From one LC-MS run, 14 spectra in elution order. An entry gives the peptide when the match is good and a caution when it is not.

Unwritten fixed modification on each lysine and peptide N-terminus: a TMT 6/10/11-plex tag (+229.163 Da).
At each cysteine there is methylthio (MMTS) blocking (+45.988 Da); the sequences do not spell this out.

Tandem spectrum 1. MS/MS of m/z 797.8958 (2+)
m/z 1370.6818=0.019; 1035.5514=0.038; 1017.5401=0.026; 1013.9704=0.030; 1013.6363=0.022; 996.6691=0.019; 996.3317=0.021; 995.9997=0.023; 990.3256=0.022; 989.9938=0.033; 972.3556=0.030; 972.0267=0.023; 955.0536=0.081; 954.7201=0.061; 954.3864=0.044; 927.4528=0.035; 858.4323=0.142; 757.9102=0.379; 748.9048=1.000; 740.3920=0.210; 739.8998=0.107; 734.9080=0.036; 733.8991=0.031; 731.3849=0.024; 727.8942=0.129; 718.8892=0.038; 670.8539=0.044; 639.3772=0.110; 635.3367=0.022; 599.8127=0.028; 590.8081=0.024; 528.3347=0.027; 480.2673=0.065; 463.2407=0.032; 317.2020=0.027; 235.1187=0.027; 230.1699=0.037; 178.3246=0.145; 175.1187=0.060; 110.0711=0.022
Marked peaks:
y1 +R: 175.1187
y4 +PHA: 480.2673
y8: 858.4323
b1 +S: 317.2020
y4-NH3: 463.2407
y9-H3PO4: 927.4528
y11-H3PO4^2: 590.8081
b4-H3PO4: 639.3772
b8-H3PO4: 1017.5401
precursor-H3PO4^2: 748.9048
internal-HP: 235.1187
immonium H: 110.0711
tag ion: 230.1699
Peptide candidates:
- SPRS(+79.97)PSGHPHAR (0.90)
Modifications: phosphorylation on S4; Elemental formula: C61[13C]4H105N23[15N]O21P; Calculated monoisotopic mass: 1593.7728 Da; Mass error: +2.6 ppm; Explained intensity: 49%

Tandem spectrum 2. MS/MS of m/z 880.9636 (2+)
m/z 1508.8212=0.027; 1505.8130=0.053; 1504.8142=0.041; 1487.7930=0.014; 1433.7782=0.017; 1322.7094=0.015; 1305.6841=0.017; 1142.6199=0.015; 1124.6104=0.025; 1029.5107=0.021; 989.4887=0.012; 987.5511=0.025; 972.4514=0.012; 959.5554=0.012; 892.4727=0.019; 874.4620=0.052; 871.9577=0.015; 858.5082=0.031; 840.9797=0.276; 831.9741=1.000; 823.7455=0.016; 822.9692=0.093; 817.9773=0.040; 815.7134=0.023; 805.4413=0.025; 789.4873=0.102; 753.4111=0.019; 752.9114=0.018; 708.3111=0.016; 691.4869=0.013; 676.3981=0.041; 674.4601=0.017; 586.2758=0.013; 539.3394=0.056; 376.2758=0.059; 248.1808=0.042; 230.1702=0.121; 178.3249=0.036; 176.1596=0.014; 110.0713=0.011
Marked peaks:
y1 +K: 376.2758
y2 +Y: 539.3394
y3 +H: 676.3981
y4 +E: 805.4413
b2 +SK: 674.4601
b3 +D: 789.4873
y5-H3PO4: 874.4620
y6-H3PO4: 989.4887
b4-H3PO4: 858.5082
b5-H3PO4: 987.5511
b6-H3PO4: 1124.6104
precursor-H3PO4^2: 831.9741
precursor-H2O^2: 871.9577
immonium H: 110.0713
tag ion: 230.1702
Peptide candidates:
- SKDS(+79.97)EHYK (0.99)
Modifications: phosphorylation on S4; Elemental formula: C66[13C]12H125N15[15N]3O25P; Calculated monoisotopic mass: 1759.9115 Da; Mass error: +0.7 ppm; Explained intensity: 64%

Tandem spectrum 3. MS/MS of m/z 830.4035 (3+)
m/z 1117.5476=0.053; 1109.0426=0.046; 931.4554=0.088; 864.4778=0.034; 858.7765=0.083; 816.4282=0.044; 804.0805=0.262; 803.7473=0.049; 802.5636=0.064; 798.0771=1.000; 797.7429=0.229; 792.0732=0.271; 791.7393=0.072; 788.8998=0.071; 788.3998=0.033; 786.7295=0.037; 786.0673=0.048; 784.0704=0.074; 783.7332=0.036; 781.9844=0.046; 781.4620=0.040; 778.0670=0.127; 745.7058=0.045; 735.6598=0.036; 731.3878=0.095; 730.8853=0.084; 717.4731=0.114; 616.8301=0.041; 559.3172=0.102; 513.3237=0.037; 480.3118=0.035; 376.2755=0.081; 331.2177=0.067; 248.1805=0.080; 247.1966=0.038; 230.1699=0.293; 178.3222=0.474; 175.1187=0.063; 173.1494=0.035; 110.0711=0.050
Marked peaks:
y1 +R: 175.1187
y7^2: 559.3172
y8^2 +D: 616.8301
y10^2 +VE: 730.8853
y11^2 +D: 788.3998
b1 +T: 331.2177
b3-H3PO4: 513.3237
b6-H3PO4: 816.4282
b7-H3PO4: 931.4554
precursor-H3PO4^3: 797.7429
tag ion: 230.1699
y10^2+i: 731.3878
Peptide candidates:
- TLS(+79.97)TSDDVEDRENEKGR (0.50)
- TLSTS(+79.97)DDVEDRENEKGR (0.25)
- TLST(+79.97)SDDVEDRENEKGR (0.10)
Localization is not certain.

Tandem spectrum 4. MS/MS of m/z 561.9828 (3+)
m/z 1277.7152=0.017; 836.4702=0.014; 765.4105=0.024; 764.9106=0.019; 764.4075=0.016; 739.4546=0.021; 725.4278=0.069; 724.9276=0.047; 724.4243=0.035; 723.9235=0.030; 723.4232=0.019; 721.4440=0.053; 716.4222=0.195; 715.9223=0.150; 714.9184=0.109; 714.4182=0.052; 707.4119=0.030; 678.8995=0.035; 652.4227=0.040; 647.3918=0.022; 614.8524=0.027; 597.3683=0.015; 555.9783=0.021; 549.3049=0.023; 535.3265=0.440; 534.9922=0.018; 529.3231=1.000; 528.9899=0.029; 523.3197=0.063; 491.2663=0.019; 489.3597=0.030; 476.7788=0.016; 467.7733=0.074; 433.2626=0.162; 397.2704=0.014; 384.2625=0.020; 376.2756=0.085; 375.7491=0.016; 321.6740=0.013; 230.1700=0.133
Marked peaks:
y1 +K: 376.2756
y2 +L: 489.3597
y3 +Y: 652.4227
b2^2 +YK: 375.7491
b3^2 +D: 433.2626
y4-H3PO4: 721.4440
y5-H3PO4: 836.4702
y6-H3PO4^2: 597.3683
b4-H3PO4^2: 467.7733
b5-H3PO4^2: 549.3049
precursor-H3PO4^3: 529.3231
precursor-H2O^3: 555.9783
tag ion: 230.1700
Peptide candidates:
- YKDS(+79.97)YLK (0.99)
Modifications: phosphorylation on S4; Elemental formula: C67[13C]12H126N12[15N]3O22P; Calculated monoisotopic mass: 1682.9253 Da; Mass error: +0.7 ppm; Explained intensity: 52%

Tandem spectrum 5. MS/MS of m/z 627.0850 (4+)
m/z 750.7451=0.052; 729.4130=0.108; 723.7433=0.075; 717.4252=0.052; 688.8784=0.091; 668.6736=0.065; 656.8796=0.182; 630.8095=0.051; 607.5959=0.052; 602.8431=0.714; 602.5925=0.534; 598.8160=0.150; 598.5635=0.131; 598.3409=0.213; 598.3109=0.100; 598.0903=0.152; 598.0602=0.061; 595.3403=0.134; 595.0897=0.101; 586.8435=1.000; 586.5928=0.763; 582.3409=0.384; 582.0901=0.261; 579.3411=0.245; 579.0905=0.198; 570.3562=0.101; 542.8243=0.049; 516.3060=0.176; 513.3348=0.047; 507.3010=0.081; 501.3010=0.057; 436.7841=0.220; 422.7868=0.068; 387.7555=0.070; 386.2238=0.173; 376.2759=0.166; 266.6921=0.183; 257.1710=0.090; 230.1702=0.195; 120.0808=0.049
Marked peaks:
y2^2 +KR: 266.6921
y4^2 +IE: 387.7555
b4^2: 436.7841
b8^2: 688.8784
y7-H3PO4^2: 516.3060
b5-H2O^2: 501.3010
precursor-H3PO4^4: 602.5925
tag ion: 230.1702
precursor-H3PO4^4+i: 602.8431
Peptide candidates:
- GLKDM(+15.99)ELDTSS(+79.97)IEKR (0.40)
- GLKDM(+15.99)ELDTS(+79.97)SIEKR (0.35)
- GLKDM(+15.99)ELDT(+79.97)SSIEKR (0.15)
Localization is not certain.

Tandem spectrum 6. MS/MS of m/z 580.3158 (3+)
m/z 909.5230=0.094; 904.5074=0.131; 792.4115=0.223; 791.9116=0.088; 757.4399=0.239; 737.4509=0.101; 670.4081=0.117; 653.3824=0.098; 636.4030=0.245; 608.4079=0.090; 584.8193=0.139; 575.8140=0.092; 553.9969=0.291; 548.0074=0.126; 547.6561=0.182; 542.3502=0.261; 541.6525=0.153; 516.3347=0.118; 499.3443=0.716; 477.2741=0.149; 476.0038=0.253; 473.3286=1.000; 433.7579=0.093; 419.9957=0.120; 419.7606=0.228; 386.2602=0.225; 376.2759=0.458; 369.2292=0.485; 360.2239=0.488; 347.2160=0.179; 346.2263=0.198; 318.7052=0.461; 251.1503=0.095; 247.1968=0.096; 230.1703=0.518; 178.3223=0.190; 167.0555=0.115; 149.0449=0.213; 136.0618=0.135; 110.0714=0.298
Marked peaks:
y1 +K: 376.2759
y2 +P: 473.3286
b2 +GV: 386.2602
b3 +L: 499.3443
b4 +H: 636.4030
b4^2: 318.7052
b5 +T: 737.4509
b5^2: 369.2292
y3-H3PO4: 542.3502
y4-H3PO4: 670.4081
y5-H3PO4: 757.4399
y6-H3PO4: 904.5074
b5-H2O^2: 360.2239
b6-H2O^2: 433.7579
b7-H2O^2: 477.2741
b9-H3PO4^2: 584.8193
a4: 608.4079
precursor-H3PO4^3: 547.6561
internal-LH: 251.1503
immonium H: 110.0714
tag ion: 230.1703
Peptide candidates:
- GVLHTFSQS(+79.97)PK (0.90)
- GVLHTFS(+79.97)QSPK (0.10)
Localization is not certain.
Modifications: phosphorylation on S9; Elemental formula: C70[13C]8H126N17[15N]2O23P; Calculated monoisotopic mass: 1737.9221 Da; Mass error: +2.0 ppm; Explained intensity: 68%

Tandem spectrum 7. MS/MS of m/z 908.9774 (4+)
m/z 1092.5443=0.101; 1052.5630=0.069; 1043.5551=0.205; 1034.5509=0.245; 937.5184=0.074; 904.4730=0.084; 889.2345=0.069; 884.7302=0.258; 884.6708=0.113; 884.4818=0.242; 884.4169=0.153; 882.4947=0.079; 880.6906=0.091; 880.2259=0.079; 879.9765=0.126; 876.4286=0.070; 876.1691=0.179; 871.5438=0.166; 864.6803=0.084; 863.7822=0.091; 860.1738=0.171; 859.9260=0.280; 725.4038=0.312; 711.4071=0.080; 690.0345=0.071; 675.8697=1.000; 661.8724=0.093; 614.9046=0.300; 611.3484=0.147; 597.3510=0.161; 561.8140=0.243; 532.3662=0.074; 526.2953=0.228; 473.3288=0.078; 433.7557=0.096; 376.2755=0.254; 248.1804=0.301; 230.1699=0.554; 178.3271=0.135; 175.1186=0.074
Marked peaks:
y1 +K: 376.2755
y3 +GV: 532.3662
y6 +PEL: 871.5438
y7^2 +K: 614.9046
y16^2: 1092.5443
b5^2: 433.7557
b7^2 +GQ: 526.2953
b8^2 +A: 561.8140
b9^2 +V: 611.3484
b10^2 +E: 675.8697
b11^2 +V: 725.4038
y14-H3PO4^2: 937.5184
y16-H3PO4^2: 1043.5551
b7-NH3: 1034.5509
precursor-H3PO4^4: 884.4818
precursor-H2O^4: 904.4730
tag ion: 230.1699
precursor-H3PO4^4+i: 884.7302
Peptide candidates:
- RTLHEGQAVEVPDES(+79.97)SSSADKPELGVK (0.25)
- RTLHEGQAVEVPDESS(+79.97)SSADKPELGVK (0.20)
- RTLHEGQAVEVPDESSS(+79.97)SADKPELGVK (0.20)
- RTLHEGQAVEVPDESSSS(+79.97)ADKPELGVK (0.20)
Localization is not certain.

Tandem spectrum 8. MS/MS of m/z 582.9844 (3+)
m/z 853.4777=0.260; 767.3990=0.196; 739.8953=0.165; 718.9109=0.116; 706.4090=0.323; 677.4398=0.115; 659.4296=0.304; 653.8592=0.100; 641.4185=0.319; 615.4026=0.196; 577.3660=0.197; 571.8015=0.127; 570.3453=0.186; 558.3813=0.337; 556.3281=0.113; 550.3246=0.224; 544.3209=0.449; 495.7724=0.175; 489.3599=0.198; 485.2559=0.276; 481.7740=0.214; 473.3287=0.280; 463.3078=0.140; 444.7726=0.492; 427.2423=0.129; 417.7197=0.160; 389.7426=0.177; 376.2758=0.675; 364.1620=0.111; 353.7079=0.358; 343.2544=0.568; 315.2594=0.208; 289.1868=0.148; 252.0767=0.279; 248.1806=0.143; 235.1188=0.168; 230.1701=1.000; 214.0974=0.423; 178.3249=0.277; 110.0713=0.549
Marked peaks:
y1 +K: 376.2758
y2 +I: 489.3599
b1 +I: 343.2544
b3 +PH: 577.3660
b3^2: 289.1868
b4 +E: 706.4090
b4^2: 353.7079
b5 +F: 853.4777
b5^2: 427.2423
b6^2 +H: 495.7724
y3-H3PO4: 558.3813
y4-H3PO4: 659.4296
y9-H3PO4^2: 653.8592
a1: 315.2594
precursor-H3PO4^3: 550.3246
internal-PH: 235.1188
internal-PHE: 364.1620
immonium H: 110.0713
tag ion: 230.1701
Peptide candidates:
- IPHEFHTS(+79.97)IK (0.95)
Modifications: phosphorylation on S8; Elemental formula: C72[13C]8H126N17[15N]2O22P; Calculated monoisotopic mass: 1745.9272 Da; Mass error: +2.4 ppm; Explained intensity: 55%

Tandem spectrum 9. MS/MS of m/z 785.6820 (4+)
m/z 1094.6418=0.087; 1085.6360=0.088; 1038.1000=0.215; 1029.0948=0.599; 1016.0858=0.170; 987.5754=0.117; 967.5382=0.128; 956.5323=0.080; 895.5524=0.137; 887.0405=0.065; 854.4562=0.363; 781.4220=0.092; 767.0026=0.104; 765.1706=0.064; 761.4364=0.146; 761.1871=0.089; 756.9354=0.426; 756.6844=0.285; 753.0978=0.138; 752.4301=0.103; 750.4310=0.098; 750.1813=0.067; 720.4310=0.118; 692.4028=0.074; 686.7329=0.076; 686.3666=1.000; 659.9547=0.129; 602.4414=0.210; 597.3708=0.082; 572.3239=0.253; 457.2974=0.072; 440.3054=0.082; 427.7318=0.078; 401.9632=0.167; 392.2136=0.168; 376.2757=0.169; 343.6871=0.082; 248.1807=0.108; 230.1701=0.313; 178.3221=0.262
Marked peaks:
y1 +K: 376.2757
y4^2 +KKI: 602.4414
y4^3: 401.9632
y5^2 +D: 659.9547
y5^3: 440.3054
y7^2 +VD: 767.0026
y9^2 +QE: 895.5524
y9^3: 597.3708
b3 +GGI: 457.2974
b4 +D: 572.3239
b5 +N: 686.3666
b7 +PA: 854.4562
b8 +I: 967.5382
y9-NH3^2: 887.0405
y11-H3PO4^2: 987.5754
y12-H3PO4^2: 1038.1000
y13-H3PO4^2: 1094.6418
precursor-H3PO4^4: 761.1871
precursor-NH3^4: 781.4220
tag ion: 230.1701
precursor-H3PO4^4+i: 761.4364
Peptide candidates:
- GGIDNPAITS(+79.97)DQEVDDKKIK (0.95)
- GGIDNPAIT(+79.97)SDQEVDDKKIK (0.05)
Localization is not certain.
Modifications: phosphorylation on S10; Elemental formula: C122[13C]16H232N29[15N]4O46P; Calculated monoisotopic mass: 3138.6985 Da; Mass error: +0.1 ppm; Explained intensity: 57%

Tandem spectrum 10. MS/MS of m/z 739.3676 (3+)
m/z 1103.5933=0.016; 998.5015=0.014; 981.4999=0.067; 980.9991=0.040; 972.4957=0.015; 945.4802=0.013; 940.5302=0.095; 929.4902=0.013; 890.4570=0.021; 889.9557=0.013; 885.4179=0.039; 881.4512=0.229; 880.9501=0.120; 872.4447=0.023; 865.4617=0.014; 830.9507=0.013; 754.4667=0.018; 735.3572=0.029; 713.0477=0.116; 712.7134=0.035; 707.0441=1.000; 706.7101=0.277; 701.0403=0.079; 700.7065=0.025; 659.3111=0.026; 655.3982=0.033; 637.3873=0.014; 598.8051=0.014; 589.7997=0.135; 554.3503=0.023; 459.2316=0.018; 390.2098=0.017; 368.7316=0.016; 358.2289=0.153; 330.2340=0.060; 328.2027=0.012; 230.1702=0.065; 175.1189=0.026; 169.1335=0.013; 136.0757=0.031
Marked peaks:
y1 +R: 175.1189
y3 +QS: 390.2098
b1 +Q: 358.2289
b3 +PV: 554.3503
b4 +T: 655.3982
b5 +V: 754.4667
b7 +AD: 940.5302
b8 +Y: 1103.5933
y4-H3PO4: 459.2316
y6-H3PO4: 659.3111
y10-H3PO4^2: 589.7997
y16-H3PO4^2: 880.9501
b4-H2O: 637.3873
a1: 330.2340
precursor-H3PO4^3: 706.7101
immonium Y: 136.0757
tag ion: 230.1702
y16-H3PO4^2+i: 881.4512
Peptide candidates:
- QPVTVADYISRAES(+79.97)QSR (0.90)
- QPVTVADYISRAESQS(+79.97)R (0.05)
Localization is not certain.
Modifications: phosphorylation on S14; Elemental formula: C88[13C]4H152N26[15N]O34P; Calculated monoisotopic mass: 2215.0837 Da; Mass error: -1.2 ppm; Explained intensity: 45%

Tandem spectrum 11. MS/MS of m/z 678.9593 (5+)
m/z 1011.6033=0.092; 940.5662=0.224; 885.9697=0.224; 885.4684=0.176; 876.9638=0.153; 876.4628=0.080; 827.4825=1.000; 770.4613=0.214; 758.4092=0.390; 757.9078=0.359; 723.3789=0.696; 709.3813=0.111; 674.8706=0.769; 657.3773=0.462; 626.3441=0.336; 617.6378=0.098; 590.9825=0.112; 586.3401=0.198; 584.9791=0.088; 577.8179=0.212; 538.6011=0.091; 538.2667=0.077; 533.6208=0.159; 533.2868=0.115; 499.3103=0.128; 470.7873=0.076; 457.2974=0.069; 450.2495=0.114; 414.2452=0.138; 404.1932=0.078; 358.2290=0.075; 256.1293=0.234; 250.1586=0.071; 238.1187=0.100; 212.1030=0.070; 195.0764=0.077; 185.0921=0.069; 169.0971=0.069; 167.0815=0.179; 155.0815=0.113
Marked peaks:
y4: 499.3103
y4^2: 250.1586
y11^2: 577.8179
y12^2 +P: 626.3441
y13^2 +P: 674.8706
y13^3: 450.2495
y15^3 +PS(+79.97): 538.2667
b1 +Q: 358.2290
b2 +V: 457.2974
b3 +E: 586.3401
b4 +A: 657.3773
b5 +L: 770.4613
b6 +G: 827.4825
b7 +L: 940.5662
b8 +A: 1011.6033
y14-H3PO4^2: 709.3813
y15-H3PO4^2: 757.9078
y18-H3PO4^2: 885.4684
internal-PG: 155.0815
internal-SP-H2O: 167.0815
internal-PA: 169.0971
internal-SP: 185.0921
internal-SPA-H2O: 238.1187
internal-SPA: 256.1293
y15^3+i: 538.6011
y15-H3PO4^2+i: 758.4092
y18-H3PO4^2+i: 885.9697
Peptide candidates:
- QVEALGLATGVSPAPGTPS(+79.97)PPPAATVTDRAPR (0.90)
Modifications: phosphorylation on S19; Elemental formula: C142[13C]4H242N40[15N]O49P; Calculated monoisotopic mass: 3389.7547 Da; Mass error: +1.6 ppm; Explained intensity: 76%

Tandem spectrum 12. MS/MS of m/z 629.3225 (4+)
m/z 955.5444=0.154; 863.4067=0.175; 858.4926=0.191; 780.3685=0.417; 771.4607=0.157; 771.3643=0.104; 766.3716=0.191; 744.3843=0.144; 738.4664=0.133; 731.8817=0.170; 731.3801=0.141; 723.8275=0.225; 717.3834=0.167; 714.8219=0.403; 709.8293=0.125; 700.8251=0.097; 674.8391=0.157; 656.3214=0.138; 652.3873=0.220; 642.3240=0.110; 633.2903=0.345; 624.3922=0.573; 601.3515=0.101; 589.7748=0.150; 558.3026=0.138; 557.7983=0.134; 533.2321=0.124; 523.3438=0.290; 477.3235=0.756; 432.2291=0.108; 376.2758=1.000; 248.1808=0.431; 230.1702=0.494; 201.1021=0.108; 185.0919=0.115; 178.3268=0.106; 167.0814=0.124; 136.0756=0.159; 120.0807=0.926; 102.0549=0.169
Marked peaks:
y1 +K: 376.2758
y2 +T: 477.3235
y3 +F: 624.3922
y4 +F: 771.4607
y5 +S: 858.4926
y6 +P: 955.5444
b2 +SD: 432.2291
b11^2: 723.8275
b12^2 +L: 780.3685
b5-H3PO4: 744.3843
b8-H2O^2: 533.2321
b9-H2O^2: 589.7748
b10-H2O^2: 633.2903
b11-H3PO4^2: 674.8391
b11-H2O^2: 714.8219
b12-H3PO4^2: 731.3801
b12-H2O^2: 771.3643
b14-H2O^2: 863.4067
internal-PS-H2O: 167.0814
internal-PS: 185.0919
immonium F: 120.0807
immonium Y: 136.0756
tag ion: 230.1702
b12-H3PO4^2+i: 731.8817
Peptide candidates:
- SDSRS(+79.97)PGSISYLPSFFTK (0.60)
- SDS(+79.97)RSPGSISYLPSFFTK (0.20)
- SDSRSPGS(+79.97)ISYLPSFFTK (0.10)
- SDSRSPGSIS(+79.97)YLPSFFTK (0.10)
Localization is not certain.

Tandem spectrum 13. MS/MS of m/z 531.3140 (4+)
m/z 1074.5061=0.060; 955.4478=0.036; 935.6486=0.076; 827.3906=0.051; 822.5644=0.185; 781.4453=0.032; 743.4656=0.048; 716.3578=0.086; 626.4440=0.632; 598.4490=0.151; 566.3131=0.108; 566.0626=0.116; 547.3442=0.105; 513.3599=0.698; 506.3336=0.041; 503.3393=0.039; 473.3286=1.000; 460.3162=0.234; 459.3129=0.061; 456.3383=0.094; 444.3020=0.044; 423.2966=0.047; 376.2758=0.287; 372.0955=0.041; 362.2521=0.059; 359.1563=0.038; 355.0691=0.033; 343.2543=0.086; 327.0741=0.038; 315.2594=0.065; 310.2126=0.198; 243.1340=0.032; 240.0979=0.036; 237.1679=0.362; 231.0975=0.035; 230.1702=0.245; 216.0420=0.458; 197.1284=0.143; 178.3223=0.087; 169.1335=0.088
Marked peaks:
y1 +K: 376.2758
y2 +P: 473.3286
y2^2: 237.1679
y3 +Y(+79.97): 716.3578
y6 +TEQ: 1074.5061
b1 +I: 343.2543
b2 +L: 456.3383
b3 +G: 513.3599
b4 +I: 626.4440
b6 +PV: 822.5644
b7 +I: 935.6486
y4-NH3: 827.3906
y5-H2O: 955.4478
a1: 315.2594
a4: 598.4490
internal-PV-CO: 169.1335
internal-PV: 197.1284
internal-TE: 231.0975
internal-IPV: 310.2126
internal-TEQ: 359.1563
internal-QY(+79.97): 372.0955
internal-IPVI: 423.2966
immonium Y(ph): 216.0420
tag ion: 230.1702
Peptide candidates:
- ILGIPVIITEQY(+79.97)PK (0.99)
Modifications: phosphorylation on Y12; Elemental formula: C92[13C]8H167N18[15N]2O27P; Calculated monoisotopic mass: 2121.2256 Da; Mass error: +0.6 ppm; Explained intensity: 82%

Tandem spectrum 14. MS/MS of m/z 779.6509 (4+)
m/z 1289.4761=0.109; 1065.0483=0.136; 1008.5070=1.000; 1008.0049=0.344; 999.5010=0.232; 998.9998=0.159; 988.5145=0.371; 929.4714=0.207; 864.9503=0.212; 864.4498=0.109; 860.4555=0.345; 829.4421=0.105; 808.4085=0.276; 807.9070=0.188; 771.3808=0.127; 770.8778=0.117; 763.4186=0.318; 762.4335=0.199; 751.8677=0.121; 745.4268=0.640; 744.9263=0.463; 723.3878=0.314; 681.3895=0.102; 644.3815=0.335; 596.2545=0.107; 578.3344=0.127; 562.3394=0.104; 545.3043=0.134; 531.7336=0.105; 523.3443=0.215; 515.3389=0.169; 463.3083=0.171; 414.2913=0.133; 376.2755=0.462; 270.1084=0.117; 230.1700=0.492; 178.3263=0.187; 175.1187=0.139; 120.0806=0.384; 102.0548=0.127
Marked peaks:
y1 +R: 175.1187
y4 +QLE: 545.3043
y13^2: 807.9070
y14^2 +I: 864.4498
y17^2 +GTE: 1008.0049
b2 +IA: 414.2913
b3 +T: 515.3389
b4 +E: 644.3815
b5 +T: 745.4268
b6 +D: 860.4555
b7 +Q: 988.5145
y17-H2O^2: 998.9998
y17-NH3^2: 999.5010
immonium E: 102.0548
tag ion: 230.1700
y13^2+i: 808.4085
y14^2+i: 864.9503
Peptide candidates:
- IATETDQIGTEIIEELGEQRDQLER (0.90)
Modifications: only the fixed ones; Elemental formula: C128[13C]4H220N35[15N]O50; Calculated monoisotopic mass: 3114.5884 Da; Mass error: -4.4 ppm; Explained intensity: 45%

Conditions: Sample species: Mus musculus. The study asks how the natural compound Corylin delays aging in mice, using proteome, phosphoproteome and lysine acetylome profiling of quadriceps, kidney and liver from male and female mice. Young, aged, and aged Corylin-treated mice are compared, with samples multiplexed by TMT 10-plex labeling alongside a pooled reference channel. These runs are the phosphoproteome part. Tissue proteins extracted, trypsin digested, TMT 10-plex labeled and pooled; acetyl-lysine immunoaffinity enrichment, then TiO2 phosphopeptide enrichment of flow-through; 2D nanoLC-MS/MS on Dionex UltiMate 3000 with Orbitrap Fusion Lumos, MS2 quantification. Recorded for this sample: strain: C57BL/6J; material: quadriceps muscle; extract: TiO2 phosphopeptide enrichment (acetyl-lysine flow-through); sex: male; mixed groups: young, aged, aged + Corylin, pooled reference. Proteolysis: trypsin. What were the spectra measured on? Orbitrap Fusion Lumos.